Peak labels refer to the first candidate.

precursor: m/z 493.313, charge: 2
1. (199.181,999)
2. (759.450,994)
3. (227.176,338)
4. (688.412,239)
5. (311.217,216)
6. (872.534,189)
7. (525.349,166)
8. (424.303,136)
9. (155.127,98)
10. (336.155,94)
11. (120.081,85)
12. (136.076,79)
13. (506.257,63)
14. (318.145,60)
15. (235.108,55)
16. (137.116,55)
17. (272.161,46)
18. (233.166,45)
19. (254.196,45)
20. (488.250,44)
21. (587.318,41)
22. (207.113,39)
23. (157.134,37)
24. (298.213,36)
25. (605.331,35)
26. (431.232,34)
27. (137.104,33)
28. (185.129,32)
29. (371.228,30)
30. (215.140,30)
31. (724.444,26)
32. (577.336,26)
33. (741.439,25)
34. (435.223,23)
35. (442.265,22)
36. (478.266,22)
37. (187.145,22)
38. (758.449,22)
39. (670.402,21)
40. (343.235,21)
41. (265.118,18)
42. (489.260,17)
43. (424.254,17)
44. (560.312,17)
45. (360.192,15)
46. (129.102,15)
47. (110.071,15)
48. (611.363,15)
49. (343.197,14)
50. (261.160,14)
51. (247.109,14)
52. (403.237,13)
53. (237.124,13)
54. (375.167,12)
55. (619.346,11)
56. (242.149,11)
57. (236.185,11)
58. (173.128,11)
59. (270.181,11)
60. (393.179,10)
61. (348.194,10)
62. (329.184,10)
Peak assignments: y1 (185.129), y6 (759.450), y7 (872.534), b2 (227.176), b3 (298.213), b6 (688.412), y6-18 (741.439), b6-18 (670.402), a2 (199.181), immonium H (110.071)
Putative peptide: ILAHSR[+10.0083]IR[+10.0083]
Match confidence: 0.95
Close rivals: nothing close
Mods: a heavy SILAC label on R6 and a heavy SILAC label on R8 | Calculated monoisotopic mass: 984.6096 Da | Matched intensity: 59% | Cleavages seen: 5 of 7 | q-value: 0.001 | Residues the ladder does not order: H4-R6

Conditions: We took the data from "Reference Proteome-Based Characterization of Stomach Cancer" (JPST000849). The sample was obtained from Homo sapiens. Experimental condition: strain: SNU-1; material: cells; health: stomach cancer; fraction: fraction 7. The peptides result from digestion with trypsin. Instrument: Q Exactive (fragmentation by HCD).